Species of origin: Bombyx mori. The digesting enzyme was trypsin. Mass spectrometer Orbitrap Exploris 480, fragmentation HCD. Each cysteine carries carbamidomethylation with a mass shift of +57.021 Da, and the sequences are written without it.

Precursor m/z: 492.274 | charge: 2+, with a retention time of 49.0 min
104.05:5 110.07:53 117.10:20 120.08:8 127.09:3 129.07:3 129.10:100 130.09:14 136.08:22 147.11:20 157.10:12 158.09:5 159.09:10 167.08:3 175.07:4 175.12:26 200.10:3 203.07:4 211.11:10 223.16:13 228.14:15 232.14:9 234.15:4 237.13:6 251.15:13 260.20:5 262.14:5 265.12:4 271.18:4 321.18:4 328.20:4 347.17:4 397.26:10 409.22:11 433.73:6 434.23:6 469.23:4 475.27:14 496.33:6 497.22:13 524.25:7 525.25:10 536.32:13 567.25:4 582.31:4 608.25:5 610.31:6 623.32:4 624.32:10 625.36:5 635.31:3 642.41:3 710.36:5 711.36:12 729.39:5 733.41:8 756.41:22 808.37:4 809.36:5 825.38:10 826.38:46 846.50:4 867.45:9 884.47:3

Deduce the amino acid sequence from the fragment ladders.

Precursor at m/z 492.274 and 2+, hence neutral mass 982.533 Da.

y ions: C-terminus first, starting mass water plus a proton (19.018):
y1 147.11: +128.09 = K
y2 260.20: +113.09 = L/I
y3 397.26: +137.06 = H
y4 496.33: +99.07 = V
y6 756.41: +260.08 = possibly E + M (order not shown)
y7 884.47: +128.06 = Q
Final y -> MH+: 99.07 = V

These steps get as far as VQ[260.08 Da]VHLK, leaving the gaps open. Leu and Ile weigh the same, so both are written L.

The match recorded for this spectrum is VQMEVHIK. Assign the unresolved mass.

260.08 Da is ME, whose residues add up to 260.083.
The peptide's calculated mass is 982.527 Da.

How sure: almost certain, 99%
Ions assigned:
Imm-M 104.05
Imm-H 110.07
y1-H2O 129.10
y1-NH3 130.09
y1 147.11
b2-NH3 211.11
b2 228.14
y2 260.20
y3 397.26
y7-H2O²⁺ 433.73
y7-NH3²⁺ 434.23
y4 496.33
int MEVH 497.22
y6 756.41
y7-NH3 867.45
y7 884.47